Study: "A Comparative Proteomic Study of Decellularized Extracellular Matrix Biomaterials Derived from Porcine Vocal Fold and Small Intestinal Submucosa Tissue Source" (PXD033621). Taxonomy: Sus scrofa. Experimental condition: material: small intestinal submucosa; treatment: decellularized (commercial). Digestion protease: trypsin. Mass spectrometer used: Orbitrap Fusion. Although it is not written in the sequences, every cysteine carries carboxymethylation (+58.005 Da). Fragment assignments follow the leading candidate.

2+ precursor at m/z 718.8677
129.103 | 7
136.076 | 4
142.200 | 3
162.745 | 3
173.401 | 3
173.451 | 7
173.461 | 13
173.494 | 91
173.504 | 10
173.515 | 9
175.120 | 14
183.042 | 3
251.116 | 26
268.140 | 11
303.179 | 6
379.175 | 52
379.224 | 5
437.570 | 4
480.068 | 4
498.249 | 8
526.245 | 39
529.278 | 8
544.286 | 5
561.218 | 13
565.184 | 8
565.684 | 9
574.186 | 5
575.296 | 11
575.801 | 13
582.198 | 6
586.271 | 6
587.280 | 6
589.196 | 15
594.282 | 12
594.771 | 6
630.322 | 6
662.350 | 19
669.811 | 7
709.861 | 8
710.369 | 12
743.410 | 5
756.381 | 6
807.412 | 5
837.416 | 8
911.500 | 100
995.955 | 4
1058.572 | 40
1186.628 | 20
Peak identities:
m/z 911.500: y8
m/z 379.175: b3
m/z 1058.572: y9
m/z 526.245: b4
m/z 251.116: b2
m/z 1186.628: y10
m/z 662.350: y11²⁺
m/z 175.120: y1
m/z 710.369: precursor-H2O²⁺+i
m/z 709.861: precursor-H2O²⁺
m/z 498.249: a4
m/z 529.278: y4
m/z 630.322: y5
m/z 303.179: y2
m/z 743.410: y6
m/z 807.412: b7
Match: [Acetyl]-AHQFPALTPEQR 99%
Elemental formula: C64H97N19O19; Theoretical neutral mass: 1435.7208 Da; Precursor mass error: +0.0 ppm; Explained intensity: 54%; Source protein: Fructose-bisphosphate aldolase (ALDOB, A0A286ZZC9); Position in protein: 2-13; Protein's organism: Sus scrofa